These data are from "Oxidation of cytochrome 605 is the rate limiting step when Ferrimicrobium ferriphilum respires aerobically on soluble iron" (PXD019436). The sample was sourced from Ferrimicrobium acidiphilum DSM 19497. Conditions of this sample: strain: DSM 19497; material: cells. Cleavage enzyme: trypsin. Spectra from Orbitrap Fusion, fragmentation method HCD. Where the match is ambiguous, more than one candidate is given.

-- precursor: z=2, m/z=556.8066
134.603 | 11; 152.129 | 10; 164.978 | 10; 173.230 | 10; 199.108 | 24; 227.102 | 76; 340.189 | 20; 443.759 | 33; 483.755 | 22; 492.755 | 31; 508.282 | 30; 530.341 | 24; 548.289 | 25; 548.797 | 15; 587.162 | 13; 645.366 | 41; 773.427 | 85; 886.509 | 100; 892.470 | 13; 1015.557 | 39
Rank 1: PEIQDNIRK 99%
PTMs: none; Intensity explained: 82%; Cleavages seen: 6 of 8; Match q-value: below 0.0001; Protein match: L-glyceraldehyde 3-phosphate reductase (gpr1, A0A0D8FWV0); Protein positions: 308-316; Organism: Ferrimicrobium acidiphilum; Neutral mass: 1111.599 Da; Cleavage: one end was not made by the enzyme
Explained peaks: 199.11 a(2) | 227.10 b(2) | 340.19 b(3) | 443.76 y(7)²⁺ | 483.76 b(8)²⁺ | 508.28 y(8)²⁺ | 530.34 y(4) | 548.29 prec-NH3²⁺ | 645.37 y(5) | 773.43 y(6) | 886.51 y(7) | 1015.56 y(8)